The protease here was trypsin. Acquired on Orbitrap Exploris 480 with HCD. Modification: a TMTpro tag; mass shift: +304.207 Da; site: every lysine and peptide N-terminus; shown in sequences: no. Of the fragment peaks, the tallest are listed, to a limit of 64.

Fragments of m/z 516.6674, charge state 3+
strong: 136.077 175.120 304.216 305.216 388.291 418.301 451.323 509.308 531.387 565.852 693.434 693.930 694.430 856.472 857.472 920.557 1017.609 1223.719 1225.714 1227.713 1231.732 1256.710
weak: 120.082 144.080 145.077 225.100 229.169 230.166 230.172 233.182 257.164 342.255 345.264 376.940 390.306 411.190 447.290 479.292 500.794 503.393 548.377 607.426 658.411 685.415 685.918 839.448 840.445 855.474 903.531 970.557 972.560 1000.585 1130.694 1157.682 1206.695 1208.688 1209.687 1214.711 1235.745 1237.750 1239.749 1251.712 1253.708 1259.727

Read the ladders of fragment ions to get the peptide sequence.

Precursor m/z = 516.6674, charge = 3+, neutral mass = 1546.980 Da.

The y-ion series, read from the C-terminus, with a start of 19.018 (water plus a proton):
y1 175.120: +156.102 = R
y2 607.426: +432.306 = K(+304.21)
y 920.557: +313.131 = a gap that this step does not resolve
y 1017.609: +97.052 = P
y 1130.694: +113.085 = L/I
Step from the final y ion to the whole peptide (MH+): 417.29 = L/I with the terminal +304.21

b ions in order from the N-terminus, measured from a proton (1.007):
b1 418.301: +417.294 = L/I with the terminal +304.21
b2 531.387: +113.086 = L/I

Combined: LLP<gap 313.131>KR. These steps give only the mass of each gap. L stands for leucine or isoleucine, which have the same mass.

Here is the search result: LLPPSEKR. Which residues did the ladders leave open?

PSE accounts for the 313.131 gap (calc. 313.127).
Its calculated mass is 1546.969 Da, and the precursor gives 1546.980.

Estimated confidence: fairly confident
Fragment annotation:
y(1) 175.120
y(2)(2+) 304.216
intact tag 305.216
a(1) 390.306
internal PPSE 411.190
b(1) 418.301
y(6)-NH3(2+) 500.794
a(2) 503.393
y(6)(2+) 509.308
b(2) 531.387
y(7)(2+) 565.852
y(2) 607.426
y(5)-NH3 903.531
y(5) 920.557
y(6)-NH3 1000.585
y(6) 1017.609
y(7) 1130.694